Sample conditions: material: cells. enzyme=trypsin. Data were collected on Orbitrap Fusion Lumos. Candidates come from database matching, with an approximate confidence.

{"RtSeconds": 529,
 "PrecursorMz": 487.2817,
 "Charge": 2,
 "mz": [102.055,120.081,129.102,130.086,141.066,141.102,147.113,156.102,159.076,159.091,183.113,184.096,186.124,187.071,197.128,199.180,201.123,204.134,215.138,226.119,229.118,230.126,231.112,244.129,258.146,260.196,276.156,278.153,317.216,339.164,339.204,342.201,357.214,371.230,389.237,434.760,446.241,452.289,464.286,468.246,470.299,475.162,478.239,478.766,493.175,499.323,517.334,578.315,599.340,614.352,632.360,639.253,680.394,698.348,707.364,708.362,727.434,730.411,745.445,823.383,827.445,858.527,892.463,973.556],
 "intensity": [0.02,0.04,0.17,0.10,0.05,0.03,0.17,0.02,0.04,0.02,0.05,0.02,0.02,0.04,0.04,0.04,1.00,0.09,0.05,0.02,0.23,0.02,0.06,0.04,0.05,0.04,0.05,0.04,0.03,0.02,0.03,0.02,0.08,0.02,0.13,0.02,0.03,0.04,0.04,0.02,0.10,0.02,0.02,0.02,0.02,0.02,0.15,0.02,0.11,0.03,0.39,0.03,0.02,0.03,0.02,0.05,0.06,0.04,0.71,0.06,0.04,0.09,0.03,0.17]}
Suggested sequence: DLLDKLEK - secure, 99%
Monoisotopic mass: 972.5492 Da; Precursor error: -0.3 ppm; Cleavages seen: 7 of 7; Precursor neutral mass: 972.549 Da
Peak labels: 201.12 [a2]; 745.45 [y6]; 632.36 [y5]; 229.12 [b2]; 973.56 [precursor]; 147.11 [y1]; 129.10 [y1-H2O]; 517.33 [y4]; 389.24 [y3]; 130.09 [y1-NH3]; 470.30 [internal LLDK]; 858.53 [y7]; 357.21 [internal LDK]; 727.43 [y6-H2O]; 276.16 [y2]; 258.15 [y2-H2O]; 244.13 [internal DK]; 827.45 [b7]; 614.35 [y5-H2O]; 371.23 [y3-H2O]; 478.77 [precursor-NH3++]; 499.32 [y4-H2O]; 680.39 [b6-H2O]; 102.06 [E immonium]; 342.20 [b3]